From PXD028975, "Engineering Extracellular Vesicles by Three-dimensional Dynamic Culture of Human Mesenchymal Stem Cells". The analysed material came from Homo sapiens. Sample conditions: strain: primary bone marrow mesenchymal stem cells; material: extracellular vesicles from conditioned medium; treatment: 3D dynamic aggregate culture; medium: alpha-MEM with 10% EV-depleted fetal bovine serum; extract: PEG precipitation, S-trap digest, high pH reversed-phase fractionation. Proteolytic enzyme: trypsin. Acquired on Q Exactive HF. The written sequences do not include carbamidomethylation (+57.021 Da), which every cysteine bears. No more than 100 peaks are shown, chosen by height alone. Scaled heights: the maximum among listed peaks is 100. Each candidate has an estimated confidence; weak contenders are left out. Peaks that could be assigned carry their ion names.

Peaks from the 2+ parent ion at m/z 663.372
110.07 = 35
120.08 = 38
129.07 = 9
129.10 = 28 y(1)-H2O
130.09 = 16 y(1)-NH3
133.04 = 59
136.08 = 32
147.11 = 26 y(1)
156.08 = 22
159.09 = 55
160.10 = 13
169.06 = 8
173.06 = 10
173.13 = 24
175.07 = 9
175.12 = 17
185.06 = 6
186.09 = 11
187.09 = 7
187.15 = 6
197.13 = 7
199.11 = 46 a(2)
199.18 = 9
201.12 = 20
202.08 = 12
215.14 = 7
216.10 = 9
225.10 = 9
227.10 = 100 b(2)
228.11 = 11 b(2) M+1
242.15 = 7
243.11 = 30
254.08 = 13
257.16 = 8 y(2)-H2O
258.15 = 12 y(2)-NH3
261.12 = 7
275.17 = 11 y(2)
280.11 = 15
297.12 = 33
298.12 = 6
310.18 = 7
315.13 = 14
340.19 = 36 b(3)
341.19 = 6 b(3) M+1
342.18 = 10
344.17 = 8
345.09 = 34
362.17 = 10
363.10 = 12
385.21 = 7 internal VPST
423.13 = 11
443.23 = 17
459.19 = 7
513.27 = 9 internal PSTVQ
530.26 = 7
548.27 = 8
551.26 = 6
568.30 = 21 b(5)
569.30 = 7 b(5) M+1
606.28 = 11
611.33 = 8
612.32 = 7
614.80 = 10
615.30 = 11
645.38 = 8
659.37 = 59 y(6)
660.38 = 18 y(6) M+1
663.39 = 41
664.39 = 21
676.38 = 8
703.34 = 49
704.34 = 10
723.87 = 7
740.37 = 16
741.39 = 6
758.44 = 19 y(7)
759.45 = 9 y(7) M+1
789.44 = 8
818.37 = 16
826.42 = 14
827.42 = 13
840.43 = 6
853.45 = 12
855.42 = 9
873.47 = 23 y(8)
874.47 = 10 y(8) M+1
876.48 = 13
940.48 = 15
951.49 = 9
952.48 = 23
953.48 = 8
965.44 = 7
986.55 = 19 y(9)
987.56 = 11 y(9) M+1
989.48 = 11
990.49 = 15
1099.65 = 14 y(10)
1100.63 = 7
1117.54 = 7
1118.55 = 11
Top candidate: PEILDVPSTVQK (high)
Calculated monoisotopic mass: 1324.7238 Da
Explained intensity: 32%
Backbone bonds with an ion: 7 of 11
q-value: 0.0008
Specificity: one end was not made by the enzyme
Order taken from the database: P1-E2, P7-V10